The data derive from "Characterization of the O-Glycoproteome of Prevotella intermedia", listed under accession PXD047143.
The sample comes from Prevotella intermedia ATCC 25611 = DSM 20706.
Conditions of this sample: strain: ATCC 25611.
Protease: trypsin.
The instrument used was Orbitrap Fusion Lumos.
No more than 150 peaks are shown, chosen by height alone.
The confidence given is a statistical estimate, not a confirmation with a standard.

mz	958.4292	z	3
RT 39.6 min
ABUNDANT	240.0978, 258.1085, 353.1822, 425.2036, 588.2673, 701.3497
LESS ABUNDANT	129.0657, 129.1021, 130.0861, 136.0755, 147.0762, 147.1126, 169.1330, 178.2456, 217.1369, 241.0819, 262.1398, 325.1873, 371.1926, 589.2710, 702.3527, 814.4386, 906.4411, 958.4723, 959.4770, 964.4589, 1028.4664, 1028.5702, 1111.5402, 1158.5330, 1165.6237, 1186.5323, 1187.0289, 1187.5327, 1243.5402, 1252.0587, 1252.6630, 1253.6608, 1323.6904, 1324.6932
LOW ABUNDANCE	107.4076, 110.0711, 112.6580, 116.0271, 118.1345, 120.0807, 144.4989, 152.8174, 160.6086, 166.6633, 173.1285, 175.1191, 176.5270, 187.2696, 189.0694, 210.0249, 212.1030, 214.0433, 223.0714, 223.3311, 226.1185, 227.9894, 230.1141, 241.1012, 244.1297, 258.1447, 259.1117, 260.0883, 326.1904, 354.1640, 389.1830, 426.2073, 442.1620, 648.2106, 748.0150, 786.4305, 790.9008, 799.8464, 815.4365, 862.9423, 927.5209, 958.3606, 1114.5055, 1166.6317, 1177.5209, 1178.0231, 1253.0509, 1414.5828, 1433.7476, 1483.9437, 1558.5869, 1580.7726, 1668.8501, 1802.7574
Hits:
  EQIMGSGDEDSGSEQASHTLIIYYDK [near certain, 99%]
Elemental formula: C121H185N31O48S; Calculated monoisotopic mass: 2872.2709 Da; Bonds covered: 18 of 25; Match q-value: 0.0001; Neutral mass: 2872.266 Da; Order not shown by the fragments: E1-Q2, G5-S6, G7-D8, E9-D10, S11-S13, E14-Q15
Ion assignments: 258.1085: b2, 588.2673: y4, 240.0978: b2-H2O, 353.1822: b3-H2O, 425.2036: y3, 701.3497: y5, 371.1926: b3, 262.1398: y2, 147.1126: y1, 136.0755: imm Y, 129.1021: y1-H2O, 589.2710: y4 iso1, 1187.0289: y22++ iso1, 1252.6630: y10, 241.0819: b2-NH3, 1187.5327: y22++ iso2, 702.3527: y5 iso1, 1028.5702: y8, 1186.5323: y22++, 130.0861: y1-NH3, 906.4411: y16++, 814.4386: y6, 1165.6237: y9, 1323.6904: y11, 1324.6932: y11 iso1, 1252.0587: y23++, 1253.6608: y10 iso1, 1243.5402: y23-NH3++, 1028.4664: y18++, 259.1117: b2 iso1, 110.0711: imm H, 1114.5055: y20++, 426.2073: y3 iso1, 927.5209: y7, 389.1830: internal-IMGS, 230.1141: a2, 1166.6317: y9 iso1, 244.1297: y2-H2O, 1433.7476: y12-H2O, 241.1012: b2-H2O iso1, 815.4365: y6 iso1, 1178.0231: y22-H2O++ iso1, 1177.5209: y22-H2O++, 189.0694: internal-MG, 442.1620: internal-YYD, 354.1640: b3-NH3, 260.0883: internal-SGD, 790.9008: y13++